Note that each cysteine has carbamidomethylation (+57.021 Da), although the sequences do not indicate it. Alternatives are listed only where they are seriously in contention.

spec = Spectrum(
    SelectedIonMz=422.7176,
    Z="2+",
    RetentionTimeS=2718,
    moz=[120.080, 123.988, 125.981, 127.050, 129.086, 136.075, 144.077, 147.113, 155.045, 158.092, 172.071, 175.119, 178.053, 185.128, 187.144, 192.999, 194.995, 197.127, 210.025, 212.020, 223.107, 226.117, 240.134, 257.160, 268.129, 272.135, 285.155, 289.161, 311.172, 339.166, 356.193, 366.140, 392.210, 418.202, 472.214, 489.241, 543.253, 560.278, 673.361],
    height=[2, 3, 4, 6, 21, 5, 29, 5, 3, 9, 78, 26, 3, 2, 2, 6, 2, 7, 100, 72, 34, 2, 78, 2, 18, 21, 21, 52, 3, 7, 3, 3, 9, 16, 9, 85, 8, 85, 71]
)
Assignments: 175.119 -> y1 | 289.161 -> y2 | 418.202 -> y3 | 489.241 -> y4 | 560.278 -> y5 | 673.361 -> y6 | 172.071 -> b1 | 285.155 -> b2 | 356.193 -> b3 | 158.092 -> y1-NH3 | 272.135 -> y2-NH3 | 472.214 -> y4-NH3 | 543.253 -> y5-NH3 | 268.129 -> b2-NH3 | 339.166 -> b3-NH3 | 144.077 -> a1 | 257.160 -> a2 | 185.128 -> internal LA
Candidate peptides:
1) [Carbamyl]-QLAAENR (0.85)
Modified residues: carbamylation on the N-terminus
Molecular formula: C33H57N13O13
Theoretical neutral mass: 843.4199 Da
Error: +0.9 ppm
Explained intensity: 59%
Bonds covered: 6 of 6
From protein: Myosin-9 (MYH9, P35579)
Order taken from the database: none

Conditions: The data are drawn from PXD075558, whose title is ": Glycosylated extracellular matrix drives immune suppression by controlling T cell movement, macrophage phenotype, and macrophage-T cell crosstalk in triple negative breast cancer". The sample was prepared from Homo sapiens. Enzyme: trypsin. The mass spectrometer was Q Exactive.